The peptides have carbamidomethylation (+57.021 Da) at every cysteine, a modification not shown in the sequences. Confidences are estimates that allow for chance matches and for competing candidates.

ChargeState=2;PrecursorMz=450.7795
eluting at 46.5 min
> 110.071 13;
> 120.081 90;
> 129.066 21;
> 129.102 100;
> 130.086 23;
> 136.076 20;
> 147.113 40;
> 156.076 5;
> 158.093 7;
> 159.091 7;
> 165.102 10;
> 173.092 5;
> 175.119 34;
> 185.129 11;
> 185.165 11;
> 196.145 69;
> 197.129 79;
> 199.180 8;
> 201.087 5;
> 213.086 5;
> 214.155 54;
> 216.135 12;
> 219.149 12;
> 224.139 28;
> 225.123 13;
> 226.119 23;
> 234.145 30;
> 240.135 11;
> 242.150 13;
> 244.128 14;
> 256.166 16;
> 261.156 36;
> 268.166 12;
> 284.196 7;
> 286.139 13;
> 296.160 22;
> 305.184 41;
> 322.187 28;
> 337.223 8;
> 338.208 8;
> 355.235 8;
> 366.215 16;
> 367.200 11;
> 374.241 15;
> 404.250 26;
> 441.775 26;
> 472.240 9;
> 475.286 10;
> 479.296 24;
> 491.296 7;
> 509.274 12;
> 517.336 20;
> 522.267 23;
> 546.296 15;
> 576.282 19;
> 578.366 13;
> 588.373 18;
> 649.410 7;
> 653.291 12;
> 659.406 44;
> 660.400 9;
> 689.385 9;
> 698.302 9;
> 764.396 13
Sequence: QLAALVASK
Chance of being right: 99%
Modified residues: none | Formula: C40H73N11O12 | Calculated mass: 899.5440 Da | Precursor mass error: +0.5 ppm | Cleavages seen: 7 of 8
Peak assignments: y1-H2O (129.102), y1-NH3 (130.086), y1 (147.113), a2 (214.155), y2-H2O (216.135), b2-H2O (224.139), b2-NH3 (225.123), y2 (234.145), b2 (242.150), int(LAA) (256.166), int(ALV) (284.196), b3-NH3 (296.160), y3 (305.184), int(AALV) (355.235), b4-H2O (366.215), b4-NH3 (367.200), y4 (404.250), prec-H2O++ (441.775), b5-H2O (479.296), y5 (517.336), b6-H2O (578.366), y6 (588.373), b7-H2O (649.410), y7 (659.406)

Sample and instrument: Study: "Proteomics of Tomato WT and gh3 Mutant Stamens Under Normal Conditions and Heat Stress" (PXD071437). The analysed material came from Solanum lycopersicum. Proteomes of tomato Micro-Tom wild type and gh3 mutant stamens are compared. Stamens from 10 mm buds were sampled under normal conditions and after 5 days of heat stress. The design tests genotype and heat effects. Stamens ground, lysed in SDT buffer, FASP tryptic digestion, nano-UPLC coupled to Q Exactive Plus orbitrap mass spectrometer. For digestion, trypsin was used.